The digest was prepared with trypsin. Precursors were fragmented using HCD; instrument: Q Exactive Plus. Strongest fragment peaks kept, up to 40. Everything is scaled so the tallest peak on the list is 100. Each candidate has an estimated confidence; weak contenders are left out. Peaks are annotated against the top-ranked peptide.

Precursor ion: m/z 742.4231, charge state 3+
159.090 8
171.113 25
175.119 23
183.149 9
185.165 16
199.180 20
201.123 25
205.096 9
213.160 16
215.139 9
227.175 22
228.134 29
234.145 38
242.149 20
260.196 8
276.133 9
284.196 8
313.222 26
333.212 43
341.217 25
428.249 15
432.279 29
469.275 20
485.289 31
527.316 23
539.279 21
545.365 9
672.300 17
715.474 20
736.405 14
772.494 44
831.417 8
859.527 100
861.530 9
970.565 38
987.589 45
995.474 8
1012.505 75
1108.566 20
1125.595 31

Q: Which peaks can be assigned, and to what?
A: y_2 = 234.145, y_3 = 333.212, y_4 = 432.279, y_5 = 545.365, y_7 = 715.474, y_8 = 772.494, y_9 = 859.527, y_10 = 987.589, b_2 = 171.113, b_3 = 228.134, b_4 = 341.217, b_5 = 469.275, b_11 = 1012.505, b_12 = 1125.595, y_10-NH3 = 970.565, y_10-H2O 2+ = 485.289, b_11-NH3 = 995.474, b_12-NH3 = 1108.566, a_4 = 313.222, prec-H2O 3+ = 736.405, int LV-CO = 185.165, int LL-CO = 199.180, int LS = 201.123, int LV = 213.160, int LL = 227.175, int IQ = 242.149, int GLL = 284.196

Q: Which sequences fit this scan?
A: AVGIQGNLSGDLLQSGGLLVVSK (99%)

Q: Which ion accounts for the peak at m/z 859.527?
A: m/z 859.527 is due to y_9, that is, the last 9 residues (SGGLLVVSK), charge 1+.

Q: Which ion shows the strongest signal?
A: m/z 859.527 = y_9; the last 9 residues (SGGLLVVSK), charge 1+.

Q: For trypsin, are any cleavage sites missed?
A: No, none.

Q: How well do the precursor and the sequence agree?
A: The theoretical value, m/z 742.4215, yields a relative error of +2.1 ppm.